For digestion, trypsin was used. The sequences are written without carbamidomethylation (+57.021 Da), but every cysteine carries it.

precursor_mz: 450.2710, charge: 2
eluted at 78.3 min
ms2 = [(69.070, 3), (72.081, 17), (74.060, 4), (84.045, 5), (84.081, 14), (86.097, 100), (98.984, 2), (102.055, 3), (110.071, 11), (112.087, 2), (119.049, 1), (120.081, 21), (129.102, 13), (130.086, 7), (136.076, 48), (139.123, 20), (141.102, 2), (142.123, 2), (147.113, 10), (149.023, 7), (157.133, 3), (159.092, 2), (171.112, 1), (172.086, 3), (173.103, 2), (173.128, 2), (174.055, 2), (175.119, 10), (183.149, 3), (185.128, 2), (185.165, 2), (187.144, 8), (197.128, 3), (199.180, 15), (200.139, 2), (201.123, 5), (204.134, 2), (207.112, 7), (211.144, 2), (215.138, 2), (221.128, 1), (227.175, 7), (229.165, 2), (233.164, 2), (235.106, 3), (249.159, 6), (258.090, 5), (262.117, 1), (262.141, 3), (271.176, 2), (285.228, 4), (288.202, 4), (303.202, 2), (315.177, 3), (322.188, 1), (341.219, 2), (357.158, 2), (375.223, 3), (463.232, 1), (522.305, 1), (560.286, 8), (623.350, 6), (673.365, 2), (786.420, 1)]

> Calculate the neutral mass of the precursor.
Using (m/z − 1.00728) × 2, the mass is 898.527 Da.

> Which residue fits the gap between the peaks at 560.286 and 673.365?
For a gap of 113.079, the match is leucine or isoleucine (L/I), with residue mass 113.084.

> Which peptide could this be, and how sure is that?
- LLLPCVGK (confidence 99%)

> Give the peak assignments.
* 72.081 = Imm-V
* 84.081 = Imm-K-NH3
* 86.097 = Imm-L/I
* 129.102 = y(1)-H2O
* 130.086 = y(1)-NH3
* 147.113 = y(1)
* 199.180 = a(2)
* 204.134 = y(2)
* 227.175 = b(2)
* 303.202 = y(3)
* 357.158 = int(PCV)
* 463.232 = y(4)
* 560.286 = y(5)
* 673.365 = y(6)

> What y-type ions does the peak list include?
y1, y2, y3, y4, y5 and y6.

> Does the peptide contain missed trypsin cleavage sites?
Count: 0.

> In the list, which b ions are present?
b2.

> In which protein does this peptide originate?
HEAT repeat protein (G4LVD2), residues 385 to 392.